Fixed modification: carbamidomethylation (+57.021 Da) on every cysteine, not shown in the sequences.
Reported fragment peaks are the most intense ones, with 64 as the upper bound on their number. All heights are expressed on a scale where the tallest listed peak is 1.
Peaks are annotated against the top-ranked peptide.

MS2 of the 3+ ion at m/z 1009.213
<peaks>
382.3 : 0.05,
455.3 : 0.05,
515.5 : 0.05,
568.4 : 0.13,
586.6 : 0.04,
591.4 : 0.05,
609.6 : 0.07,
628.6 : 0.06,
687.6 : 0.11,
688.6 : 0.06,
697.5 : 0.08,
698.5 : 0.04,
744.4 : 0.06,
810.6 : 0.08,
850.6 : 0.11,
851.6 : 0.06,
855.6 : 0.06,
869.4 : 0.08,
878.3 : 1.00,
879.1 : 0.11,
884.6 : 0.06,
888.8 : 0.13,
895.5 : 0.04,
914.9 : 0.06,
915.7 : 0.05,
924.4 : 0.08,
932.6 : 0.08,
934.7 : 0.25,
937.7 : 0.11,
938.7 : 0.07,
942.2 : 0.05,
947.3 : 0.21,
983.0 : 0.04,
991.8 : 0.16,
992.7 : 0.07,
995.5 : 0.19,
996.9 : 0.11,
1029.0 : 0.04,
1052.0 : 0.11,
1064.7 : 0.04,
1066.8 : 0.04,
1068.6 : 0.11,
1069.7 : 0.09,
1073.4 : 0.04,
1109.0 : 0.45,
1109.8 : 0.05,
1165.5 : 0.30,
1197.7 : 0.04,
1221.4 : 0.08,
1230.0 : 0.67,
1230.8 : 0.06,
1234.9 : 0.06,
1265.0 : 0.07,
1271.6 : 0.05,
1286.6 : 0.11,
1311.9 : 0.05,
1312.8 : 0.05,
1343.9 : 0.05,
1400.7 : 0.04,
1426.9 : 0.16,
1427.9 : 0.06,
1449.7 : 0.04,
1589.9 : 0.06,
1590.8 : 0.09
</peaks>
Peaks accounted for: y9 = 1066.8; y13²⁺ = 744.4; y16²⁺ +PGI = 878.3; y17²⁺ +I = 934.7; y19²⁺ +AY = 1052.0; y21²⁺ +IN = 1165.5; y22²⁺ +E = 1230.0; y23²⁺ +I = 1286.6; b4 = 455.3; b5 +I = 568.4; b6 +E = 697.5; b7 +I = 810.6; b9 +NA = 995.5; b11 +YI = 1271.6; b22²⁺ = 1221.4; y20²⁺ or b20²⁺ = 1109.0; b6 M+1 = 698.5
Likeliest peptide: [Delta:H(2)C(2)]-LSNNIEINAYIPGIGHNLQEHSVVLVR
Confidence: 0.85
Modifications: an acetaldehyde adduct on the N-terminus; Calculated mass: 3024.6145 Da; Intensity explained: 52%; Bonds covered: 11 of 26; From protein: Small ribosomal subunit protein uS12 (rpsL, A6QEJ7); Observed mass: 3024.617 Da

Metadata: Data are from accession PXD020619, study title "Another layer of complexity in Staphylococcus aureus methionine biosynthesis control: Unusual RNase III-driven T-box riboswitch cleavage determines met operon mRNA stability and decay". Species of origin: Staphylococcus aureus subsp. aureus str. Newman. Digestion was done with trypsin. The peptide ions were fragmented by CID. The fragment scans are low resolution (about ±0.5 m/z).